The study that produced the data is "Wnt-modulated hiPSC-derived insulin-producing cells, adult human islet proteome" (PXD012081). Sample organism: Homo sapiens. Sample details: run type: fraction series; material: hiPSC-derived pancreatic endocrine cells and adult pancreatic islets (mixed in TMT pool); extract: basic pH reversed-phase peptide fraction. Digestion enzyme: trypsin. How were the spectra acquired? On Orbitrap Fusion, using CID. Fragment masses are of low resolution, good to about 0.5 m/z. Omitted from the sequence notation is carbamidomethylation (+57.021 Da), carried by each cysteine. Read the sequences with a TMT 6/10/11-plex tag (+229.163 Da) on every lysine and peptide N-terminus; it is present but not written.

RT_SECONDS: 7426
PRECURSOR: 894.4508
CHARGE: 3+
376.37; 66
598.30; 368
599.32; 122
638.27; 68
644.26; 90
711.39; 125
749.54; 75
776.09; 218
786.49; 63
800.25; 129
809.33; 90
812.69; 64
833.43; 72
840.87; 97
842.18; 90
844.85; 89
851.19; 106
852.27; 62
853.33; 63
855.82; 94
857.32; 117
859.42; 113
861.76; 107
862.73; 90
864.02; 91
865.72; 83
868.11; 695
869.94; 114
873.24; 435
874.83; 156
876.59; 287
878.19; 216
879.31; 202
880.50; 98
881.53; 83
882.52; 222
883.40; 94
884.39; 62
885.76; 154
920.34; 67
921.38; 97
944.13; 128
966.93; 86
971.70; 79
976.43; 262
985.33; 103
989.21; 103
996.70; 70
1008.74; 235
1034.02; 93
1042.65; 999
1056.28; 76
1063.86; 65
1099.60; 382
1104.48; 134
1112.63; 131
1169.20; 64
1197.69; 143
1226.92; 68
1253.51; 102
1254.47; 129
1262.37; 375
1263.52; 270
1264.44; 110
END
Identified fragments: 598.30 is y5 | 599.32 is y5 M+1 | 711.39 is b7++ | 749.54 is b4 | 776.09 is b8++ | 809.33 is y11++ | 855.82 is b9++ | 920.34 is b10++ | 966.93 is y13++ | 971.70 is y8 | 985.33 is b11++ | 1042.65 is b12++ | 1099.60 is b13++ | 1112.63 is y15++ | 1169.20 is y16++ | 1197.69 is b15++ | 1254.47 is b16++
Interpretation: DLYQEWKECEEDNPVIR
Assignment confidence: 99%
Mods: only the fixed ones
Monoisotopic mass: 2680.3209 Da
Precursor error: +3.6 ppm
Explained intensity: 33%
Protein match: Kinesin-like protein KIF13B (KIF13B, Q9NQT8)
Position in protein: 765-781
Neutral mass: 2680.331 Da